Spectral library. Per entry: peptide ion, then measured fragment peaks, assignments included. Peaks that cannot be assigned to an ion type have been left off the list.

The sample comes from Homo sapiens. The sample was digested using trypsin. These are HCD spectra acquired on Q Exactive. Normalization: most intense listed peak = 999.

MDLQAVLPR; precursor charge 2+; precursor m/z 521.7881
(175.119, 250) <y1>
(201.123, 154) <internal-DL-CO>
(219.079, 139) <a2>
(229.118, 79) <internal-DL>
(242.149, 160) <internal-LQ>
(247.074, 480) <b2>
(255.145, 150) <y2-NH3>
(272.171, 274) <y2>
(313.187, 48) <internal-LQA>
(357.177, 49) <internal-DLQ>
(360.158, 171) <b3>
(385.255, 234) <y3>
(484.324, 427) <y4>
(555.361, 999) <y5>
(666.392, 143) <y6-NH3>
(683.419, 554) <y6>
(796.502, 235) <y7>
(911.530, 248) <y8>
Confidence in the match: very strong, 99%